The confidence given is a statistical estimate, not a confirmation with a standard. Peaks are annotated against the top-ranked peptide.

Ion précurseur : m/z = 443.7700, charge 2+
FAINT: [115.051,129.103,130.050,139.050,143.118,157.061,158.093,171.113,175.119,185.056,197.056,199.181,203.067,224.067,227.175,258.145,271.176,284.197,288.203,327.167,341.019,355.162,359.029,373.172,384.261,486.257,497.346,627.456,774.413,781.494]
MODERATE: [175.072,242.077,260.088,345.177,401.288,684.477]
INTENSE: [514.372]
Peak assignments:
175.12: y1
288.20: y2
401.29: y3
514.37: y4
627.46: y5
684.48: y6
203.07: b2
260.09: b3
373.17: b4
486.26: b5
158.09: y1-NH3
271.18: y2-NH3
384.26: y3-NH3
497.35: y4-NH3
185.06: b2-H2O
242.08: b3-H2O
355.16: b4-H2O
175.07: a2
345.18: a4
143.12: internal-GI-CO
171.11: internal-GI
199.18: internal-II-CO
227.18: internal-II
258.15: internal-SGI
284.20: internal-GII
Ranking:
* N(deam)SGIIILR (99%)
Modified residues: deamidation on N1
Elemental formula: C39H71N11O12
Calculated monoisotopic mass: 885.5284 Da
Precursor error: -3.3 ppm

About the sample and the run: The sample was taken from Homo sapiens. Digestion: trypsin. Fragmentation = HCD.